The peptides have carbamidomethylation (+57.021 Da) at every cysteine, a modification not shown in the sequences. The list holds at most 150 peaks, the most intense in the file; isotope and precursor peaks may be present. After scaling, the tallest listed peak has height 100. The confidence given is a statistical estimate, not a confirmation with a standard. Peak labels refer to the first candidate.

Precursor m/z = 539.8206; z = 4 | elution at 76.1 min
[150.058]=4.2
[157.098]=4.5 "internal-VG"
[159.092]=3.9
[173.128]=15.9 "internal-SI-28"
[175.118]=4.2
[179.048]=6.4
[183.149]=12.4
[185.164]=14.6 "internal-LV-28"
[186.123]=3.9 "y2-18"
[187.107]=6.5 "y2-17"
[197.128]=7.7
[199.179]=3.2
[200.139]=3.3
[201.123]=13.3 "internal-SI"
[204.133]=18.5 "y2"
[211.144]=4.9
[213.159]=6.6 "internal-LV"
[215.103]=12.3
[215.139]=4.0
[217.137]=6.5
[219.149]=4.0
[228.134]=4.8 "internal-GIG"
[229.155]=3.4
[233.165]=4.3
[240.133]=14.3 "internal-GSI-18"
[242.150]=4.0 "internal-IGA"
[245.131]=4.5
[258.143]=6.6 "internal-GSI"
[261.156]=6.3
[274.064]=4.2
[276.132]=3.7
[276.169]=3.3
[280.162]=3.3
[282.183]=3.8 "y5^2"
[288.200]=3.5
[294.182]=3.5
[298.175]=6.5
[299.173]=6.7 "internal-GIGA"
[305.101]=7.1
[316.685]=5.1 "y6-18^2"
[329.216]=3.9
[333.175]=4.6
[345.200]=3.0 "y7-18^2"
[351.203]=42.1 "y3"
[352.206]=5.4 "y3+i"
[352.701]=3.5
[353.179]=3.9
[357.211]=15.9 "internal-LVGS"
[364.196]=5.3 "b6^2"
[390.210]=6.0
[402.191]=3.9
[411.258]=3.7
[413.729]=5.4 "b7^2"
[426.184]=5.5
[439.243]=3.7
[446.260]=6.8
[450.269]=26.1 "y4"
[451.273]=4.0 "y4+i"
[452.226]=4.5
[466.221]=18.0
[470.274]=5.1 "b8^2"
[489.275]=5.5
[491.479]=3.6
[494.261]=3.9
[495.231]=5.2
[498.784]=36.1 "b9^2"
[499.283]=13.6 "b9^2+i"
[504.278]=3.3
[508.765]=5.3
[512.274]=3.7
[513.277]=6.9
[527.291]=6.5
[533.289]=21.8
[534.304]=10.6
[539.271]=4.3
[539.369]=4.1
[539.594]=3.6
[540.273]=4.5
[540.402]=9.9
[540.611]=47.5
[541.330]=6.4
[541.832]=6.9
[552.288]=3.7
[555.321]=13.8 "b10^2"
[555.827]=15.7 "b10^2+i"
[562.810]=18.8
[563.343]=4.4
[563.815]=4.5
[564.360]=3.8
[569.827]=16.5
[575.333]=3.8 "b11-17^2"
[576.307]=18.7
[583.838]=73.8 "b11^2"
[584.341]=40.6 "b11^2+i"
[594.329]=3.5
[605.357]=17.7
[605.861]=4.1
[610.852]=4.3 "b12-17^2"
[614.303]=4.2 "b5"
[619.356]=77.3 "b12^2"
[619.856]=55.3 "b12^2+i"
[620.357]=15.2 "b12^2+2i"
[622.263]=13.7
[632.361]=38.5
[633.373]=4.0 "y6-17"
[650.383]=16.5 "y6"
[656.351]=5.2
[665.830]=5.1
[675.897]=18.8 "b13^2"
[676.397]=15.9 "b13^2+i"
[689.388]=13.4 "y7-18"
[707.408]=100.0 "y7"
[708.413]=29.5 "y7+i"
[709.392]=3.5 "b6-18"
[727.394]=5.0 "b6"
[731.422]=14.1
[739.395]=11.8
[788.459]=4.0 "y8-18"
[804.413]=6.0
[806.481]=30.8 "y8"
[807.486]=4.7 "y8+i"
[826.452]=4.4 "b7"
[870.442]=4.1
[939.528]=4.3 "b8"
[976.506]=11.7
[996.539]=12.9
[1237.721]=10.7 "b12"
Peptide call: KYNAHLVLGIGALVGSIVFGK
How sure: 0.99
Modified residues: none
Formula: C102H166N26O25
Calculated monoisotopic mass: 2155.2517 Da
Intensity explained: 60%
Bonds covered: 15 of 20
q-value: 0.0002
Species: Psylliodes chrysocephalus
Observed mass: 2155.253 Da
Order not shown by the fragments: K1-H5, G20-K21

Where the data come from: The analysed material came from Psylliodes chrysocephalus. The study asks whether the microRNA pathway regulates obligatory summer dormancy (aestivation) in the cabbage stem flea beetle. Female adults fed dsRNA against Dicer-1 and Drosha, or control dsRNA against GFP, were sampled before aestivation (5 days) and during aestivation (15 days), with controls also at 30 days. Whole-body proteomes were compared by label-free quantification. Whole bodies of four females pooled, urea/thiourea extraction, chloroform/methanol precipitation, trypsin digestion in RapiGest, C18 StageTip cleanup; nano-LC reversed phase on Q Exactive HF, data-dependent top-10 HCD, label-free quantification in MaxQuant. Recorded for this sample: material: whole body, adult females (pool of 4). Enzymatic digestion was performed using trypsin. Which fragmentation method? HCD.